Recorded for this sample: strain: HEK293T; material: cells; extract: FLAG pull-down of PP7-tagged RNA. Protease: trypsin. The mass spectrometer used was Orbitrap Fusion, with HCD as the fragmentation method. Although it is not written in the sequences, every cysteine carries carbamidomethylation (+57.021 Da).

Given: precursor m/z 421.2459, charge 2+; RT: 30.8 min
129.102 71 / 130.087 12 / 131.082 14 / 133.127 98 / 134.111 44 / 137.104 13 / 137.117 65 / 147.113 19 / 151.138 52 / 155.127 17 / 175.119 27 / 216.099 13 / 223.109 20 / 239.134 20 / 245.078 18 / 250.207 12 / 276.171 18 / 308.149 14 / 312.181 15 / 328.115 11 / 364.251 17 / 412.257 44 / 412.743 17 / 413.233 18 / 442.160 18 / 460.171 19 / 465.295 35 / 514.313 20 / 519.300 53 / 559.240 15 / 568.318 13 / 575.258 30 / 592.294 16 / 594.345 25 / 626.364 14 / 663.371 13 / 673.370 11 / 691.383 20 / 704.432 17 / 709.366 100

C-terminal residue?
Lysine, symbol K.

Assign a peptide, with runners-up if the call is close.
#1 K[Label:2H(4)]DETNVK[Label:2H(4)], almost certain

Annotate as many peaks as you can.
y1-H2O: 133.13
y1-NH3: 134.11
y1: 151.14
y2: 250.21
y3: 364.25
int. DETN: 460.17
y4: 465.30
b5-NH3: 575.26
b5: 592.29
y5: 594.35
y6: 709.37

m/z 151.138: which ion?
m/z 151.138 is y1: the last residue (K), charge 1+.